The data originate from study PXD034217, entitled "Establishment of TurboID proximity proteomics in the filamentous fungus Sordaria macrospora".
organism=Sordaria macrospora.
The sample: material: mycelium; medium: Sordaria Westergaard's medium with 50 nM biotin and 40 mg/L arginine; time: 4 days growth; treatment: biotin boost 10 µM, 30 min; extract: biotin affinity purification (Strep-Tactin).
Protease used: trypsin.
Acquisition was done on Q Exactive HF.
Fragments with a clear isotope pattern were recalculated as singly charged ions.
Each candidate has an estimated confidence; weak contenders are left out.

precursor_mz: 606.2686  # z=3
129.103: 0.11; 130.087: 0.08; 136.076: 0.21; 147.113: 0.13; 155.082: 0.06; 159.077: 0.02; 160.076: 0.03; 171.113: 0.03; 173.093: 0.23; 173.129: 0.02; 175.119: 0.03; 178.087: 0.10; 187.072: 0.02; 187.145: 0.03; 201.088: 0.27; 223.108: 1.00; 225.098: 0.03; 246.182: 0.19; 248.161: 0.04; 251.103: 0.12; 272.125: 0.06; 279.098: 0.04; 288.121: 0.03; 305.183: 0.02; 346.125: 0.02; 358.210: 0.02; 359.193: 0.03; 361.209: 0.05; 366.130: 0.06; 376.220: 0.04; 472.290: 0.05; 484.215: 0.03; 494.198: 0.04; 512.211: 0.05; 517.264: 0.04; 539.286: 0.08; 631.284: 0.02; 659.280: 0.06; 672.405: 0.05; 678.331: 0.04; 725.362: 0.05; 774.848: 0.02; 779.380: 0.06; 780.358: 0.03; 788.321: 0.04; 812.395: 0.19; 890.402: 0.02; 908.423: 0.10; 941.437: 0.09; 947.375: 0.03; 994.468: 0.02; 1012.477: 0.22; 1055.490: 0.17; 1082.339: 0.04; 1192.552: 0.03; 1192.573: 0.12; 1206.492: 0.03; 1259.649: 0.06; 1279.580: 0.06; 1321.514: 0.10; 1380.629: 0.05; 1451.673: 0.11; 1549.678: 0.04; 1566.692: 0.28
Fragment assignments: 223.11 -> a2, 1566.69 -> y14, 173.09 -> int. AT, 136.08 -> Y immonium, 246.18 -> y2, 1055.49 -> y9, 147.11 -> y1, 251.10 -> b2, 129.10 -> y1-H2O, 1451.67 -> y13, 908.42 -> y8, 130.09 -> y1-NH3, 366.13 -> b3, 155.08 -> int. AT-H2O, 779.38 -> y7, 1279.58 -> y11, 1380.63 -> y12, 361.21 -> y3, 678.33 -> y6, 1549.68 -> y14-NH3, 279.10 -> int. YD, 225.10 -> int. SH, 288.12 -> int. DAT, 1192.55 -> y10, 346.13 -> int. TED, 187.07 -> int. DA, 774.85 -> y14-H2O++, 159.08 -> int. DA-CO, 631.28 -> y11-H2O++
Rank 1: SYDATSHFETSTEDVK
Confidence: 99%
Runners-up: n/a
Modifications: none
Molecular formula: C77H113N19O32
Mass error: +2.2 ppm
Share of listed intensity explained: 61%
Backbone bonds with an ion: 12 of 15
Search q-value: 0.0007
Protein: Rab GDP dissociation inhibitor (SMACR_01701, A0A8S9A132)
Species: Sordaria macrospora
Measured neutral mass: 1815.784 Da
Order not shown by the fragments: S1-Y2, S11-E13